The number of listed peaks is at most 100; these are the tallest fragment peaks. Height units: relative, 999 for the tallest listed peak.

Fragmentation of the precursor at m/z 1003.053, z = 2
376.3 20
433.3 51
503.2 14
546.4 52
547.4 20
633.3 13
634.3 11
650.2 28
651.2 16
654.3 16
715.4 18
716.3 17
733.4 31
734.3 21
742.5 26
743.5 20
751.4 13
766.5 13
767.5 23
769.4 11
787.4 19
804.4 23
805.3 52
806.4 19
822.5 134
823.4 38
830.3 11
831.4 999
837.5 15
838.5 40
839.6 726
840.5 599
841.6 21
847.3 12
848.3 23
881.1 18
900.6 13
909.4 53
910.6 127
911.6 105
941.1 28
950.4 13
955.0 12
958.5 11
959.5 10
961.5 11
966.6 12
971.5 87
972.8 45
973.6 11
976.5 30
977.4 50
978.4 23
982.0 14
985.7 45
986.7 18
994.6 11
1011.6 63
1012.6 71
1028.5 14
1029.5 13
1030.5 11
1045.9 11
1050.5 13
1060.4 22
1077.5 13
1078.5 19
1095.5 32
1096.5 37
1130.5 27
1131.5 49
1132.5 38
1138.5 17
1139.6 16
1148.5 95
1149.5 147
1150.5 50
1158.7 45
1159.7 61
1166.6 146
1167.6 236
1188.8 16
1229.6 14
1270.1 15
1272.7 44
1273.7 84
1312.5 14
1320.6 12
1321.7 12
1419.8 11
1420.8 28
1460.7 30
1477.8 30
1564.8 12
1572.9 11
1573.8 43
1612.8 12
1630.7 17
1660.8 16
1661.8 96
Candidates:
- TSGVPSGFNFTAPPVLGK(tmt): 0.99
Calculated monoisotopic mass: 2004.0883 Da; Explained intensity: 52%; Cleavages seen: 9 of 17; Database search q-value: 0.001; Protein match: Nuclear pore complex protein Nup214 (NUP214, P35658); Residues: 1365-1382; Measured neutral mass: 2004.091 Da; Order not shown by the fragments: T1-V4, P5-F8, P14-V15, G17-K18
Peak assignments:
m/z 831.4: y(14)++
m/z 839.6: y(6)
m/z 1149.5: b(12)-NH3
m/z 1166.6: b(12)
m/z 822.5: y(6)-NH3
m/z 910.6: y(7)
m/z 1148.5: b(12)-H2O
m/z 1011.6: y(8)
m/z 546.4: y(3)
m/z 433.3: y(2)
m/z 977.4: b(10)-NH3
m/z 1150.5: b(12)-NH3 isotope
m/z 1158.7: y(9)
m/z 1272.7: y(10)
m/z 823.4: y(6)-NH3 isotope
m/z 1095.5: b(11)
m/z 733.4: b(8)
m/z 976.5: b(10)-H2O
m/z 742.5: y(5)
m/z 978.4: b(10)-NH3 isotope
m/z 547.4: y(3) isotope

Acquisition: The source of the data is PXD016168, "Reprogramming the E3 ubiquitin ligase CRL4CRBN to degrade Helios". This one is from Homo sapiens. Experimental condition: run type: fraction series; strain: Jurkat; material: cells; health: T-cell acute lymphoblastic leukemia cell line; time: 4 hours; tmt channels: vehicle (DMSO) x3, ALV1 1 µM, ALV2 1 µM; fraction: 6. Peptides were produced with trypsin as the protease. The instrument was Orbitrap Fusion Lumos, and the fragmentation method was CID. MS2 resolution: low (0.5 m/z tolerance).